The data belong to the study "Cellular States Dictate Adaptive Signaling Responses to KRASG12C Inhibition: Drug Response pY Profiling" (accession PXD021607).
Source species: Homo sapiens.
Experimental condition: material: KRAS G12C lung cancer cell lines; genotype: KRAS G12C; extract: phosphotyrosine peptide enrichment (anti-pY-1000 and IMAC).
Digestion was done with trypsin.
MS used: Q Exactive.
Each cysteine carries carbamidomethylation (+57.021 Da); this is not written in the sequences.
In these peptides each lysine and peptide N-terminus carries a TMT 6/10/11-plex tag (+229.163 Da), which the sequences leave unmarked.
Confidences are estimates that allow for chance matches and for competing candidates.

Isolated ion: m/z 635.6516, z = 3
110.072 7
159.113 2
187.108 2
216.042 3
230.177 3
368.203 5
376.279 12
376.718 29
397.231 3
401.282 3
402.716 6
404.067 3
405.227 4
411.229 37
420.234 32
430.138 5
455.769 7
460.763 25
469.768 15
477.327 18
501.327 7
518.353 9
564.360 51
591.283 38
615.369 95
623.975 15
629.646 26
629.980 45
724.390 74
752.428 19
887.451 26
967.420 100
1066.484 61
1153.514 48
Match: AVTNHSVY(+79.97)CSTK
Match probability: 95%
Theoretical neutral mass: 1903.9269 Da | Share of listed intensity explained: 91% | Backbone bonds with an ion: 9 of 11 | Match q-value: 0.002 | Residues the ladder does not order: A1-T3
Labelled peaks:
ion	m/z
Imm-H	110.072
internal-SV-CO	159.113
internal-SV	187.108
Imm-Y(ph)	216.042
b5-NH3++	368.203
y1+	376.279
b5++	376.718
internal-Y(+79.97)C	404.067
b6-H2O++	411.229
b6++	420.234
internal-SVY(+79.97)	430.138
b7-H2O++	460.763
b7++	469.768
y2+	477.327
b3+	501.327
y3+	564.360
b8++	591.283
b4+	615.369
p-H2O+++	629.646
p-NH3+++	629.980
y4+	724.390
b5+	752.428
y5+	967.420
y6+	1066.484
y7+	1153.514